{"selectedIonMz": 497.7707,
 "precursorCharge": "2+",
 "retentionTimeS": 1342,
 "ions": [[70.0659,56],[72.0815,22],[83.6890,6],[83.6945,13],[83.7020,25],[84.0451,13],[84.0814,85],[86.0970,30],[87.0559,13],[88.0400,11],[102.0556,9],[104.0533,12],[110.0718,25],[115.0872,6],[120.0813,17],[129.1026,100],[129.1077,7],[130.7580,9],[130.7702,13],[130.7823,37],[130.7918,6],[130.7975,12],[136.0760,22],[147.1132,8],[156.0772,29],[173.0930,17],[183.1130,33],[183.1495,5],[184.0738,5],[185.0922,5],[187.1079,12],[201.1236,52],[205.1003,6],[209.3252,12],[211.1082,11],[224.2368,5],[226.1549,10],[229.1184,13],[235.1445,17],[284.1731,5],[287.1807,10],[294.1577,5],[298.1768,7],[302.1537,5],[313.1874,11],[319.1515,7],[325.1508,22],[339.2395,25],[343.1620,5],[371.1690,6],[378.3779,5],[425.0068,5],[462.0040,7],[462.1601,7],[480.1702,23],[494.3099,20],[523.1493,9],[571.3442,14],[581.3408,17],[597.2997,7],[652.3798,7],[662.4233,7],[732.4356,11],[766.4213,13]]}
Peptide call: EVNASPLKH (99%)
Modifications: none
Chemical formula: C43H71N13O14
Precursor error: +2.5 ppm
Protein match: Mitofusin-2 (MFN2, O95140)
Residues: 23-31
Neutral mass: 993.527 Da
Order taken from the database: E1-V2, P6-L7
Fragment matches:
immonium P 70.0659
immonium V 72.0815
immonium E-H2O 84.0451
immonium K-NH3 84.0814
immonium L/I 86.0970
immonium N 87.0559
a1 102.0556
immonium H 110.0718
y1 156.0772
a2 201.1236
b2-H2O 211.1082
b2 229.1184
y2 284.1731
internal SPL 298.1768
b3-H2O 325.1508
internal PLK 339.2395
b3 343.1620
y4 494.3099
y5 581.3408
y6 652.3798
y7 766.4213

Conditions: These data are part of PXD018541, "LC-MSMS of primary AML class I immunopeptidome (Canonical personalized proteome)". Material from Homo sapiens was analysed. Sample conditions: material: leukemic blasts; clinical group: acute myeloid leukemia; extract: MHC class I peptides. The analysis was done without digesting the sample with a protease. What were the spectra measured on? Q Exactive HF.